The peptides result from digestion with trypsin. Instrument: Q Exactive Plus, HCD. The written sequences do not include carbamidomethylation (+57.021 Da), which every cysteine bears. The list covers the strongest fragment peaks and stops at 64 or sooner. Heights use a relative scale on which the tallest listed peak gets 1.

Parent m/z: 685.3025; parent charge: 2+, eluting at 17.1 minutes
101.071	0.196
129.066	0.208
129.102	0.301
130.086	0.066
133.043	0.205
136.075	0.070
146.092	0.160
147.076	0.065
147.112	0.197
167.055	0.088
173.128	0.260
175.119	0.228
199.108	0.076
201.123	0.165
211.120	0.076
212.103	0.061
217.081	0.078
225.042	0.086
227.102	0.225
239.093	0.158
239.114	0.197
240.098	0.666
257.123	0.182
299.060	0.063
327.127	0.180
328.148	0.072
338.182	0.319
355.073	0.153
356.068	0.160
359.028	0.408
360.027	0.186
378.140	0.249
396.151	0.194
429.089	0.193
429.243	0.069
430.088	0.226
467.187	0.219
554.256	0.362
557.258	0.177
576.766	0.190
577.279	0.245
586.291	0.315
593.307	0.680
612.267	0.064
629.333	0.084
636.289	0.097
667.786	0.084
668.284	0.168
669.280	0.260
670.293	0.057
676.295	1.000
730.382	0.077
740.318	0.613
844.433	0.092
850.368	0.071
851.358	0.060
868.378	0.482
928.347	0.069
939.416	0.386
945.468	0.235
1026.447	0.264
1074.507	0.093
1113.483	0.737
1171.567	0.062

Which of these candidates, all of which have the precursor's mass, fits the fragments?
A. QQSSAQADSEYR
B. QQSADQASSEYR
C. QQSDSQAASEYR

Candidate A. Matched b and y ions by option: 10 for A, 6 for B and 6 for C.

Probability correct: 99%
What each peak is: 175.119 (y_1); 338.182 (y_2); 554.256 (y_4); 669.280 (y_5); 740.318 (y_6); 868.378 (y_7); 939.416 (y_8); 1026.447 (y_9); 1113.483 (y_10); 257.123 (b_2); 850.368 (y_7-H2O); 851.358 (y_7-NH3); 239.114 (b_2-H2O); 240.098 (b_2-NH3); 327.127 (b_3-NH3); 612.267 (b_6-H2O); 101.071 (a_1); 676.295 (parent-H2O++); 217.081 (int. SE); 136.075 (imm Y)